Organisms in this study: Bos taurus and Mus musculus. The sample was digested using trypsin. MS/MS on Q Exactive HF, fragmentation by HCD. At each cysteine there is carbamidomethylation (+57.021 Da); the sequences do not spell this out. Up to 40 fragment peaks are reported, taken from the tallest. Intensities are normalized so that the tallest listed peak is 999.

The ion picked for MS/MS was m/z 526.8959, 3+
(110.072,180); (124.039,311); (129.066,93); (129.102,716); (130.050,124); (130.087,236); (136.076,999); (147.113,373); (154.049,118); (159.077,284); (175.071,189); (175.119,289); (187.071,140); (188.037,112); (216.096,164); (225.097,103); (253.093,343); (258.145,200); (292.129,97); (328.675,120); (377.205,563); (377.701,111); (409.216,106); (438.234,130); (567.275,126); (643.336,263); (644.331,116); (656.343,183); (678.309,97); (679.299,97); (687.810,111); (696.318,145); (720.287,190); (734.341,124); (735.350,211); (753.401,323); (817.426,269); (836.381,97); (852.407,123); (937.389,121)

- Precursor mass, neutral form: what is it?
  1577.666 Da, where the mass equals 3 times (m/z − 1.00728).

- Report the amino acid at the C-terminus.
  K, lysine.

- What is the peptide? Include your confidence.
  GM(ox)TREEYEEYQK (prob. 99%)

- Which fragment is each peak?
  y1	147.113
y3	438.234
y4	567.275
y5	696.318
y10(2+)	687.810
y1-H2O	129.102
y1-NH3	130.087
y2-NH3	258.145
y5-H2O	678.309
immonium Y	136.076

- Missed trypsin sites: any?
  Yes; the enzyme missed 1, after R4.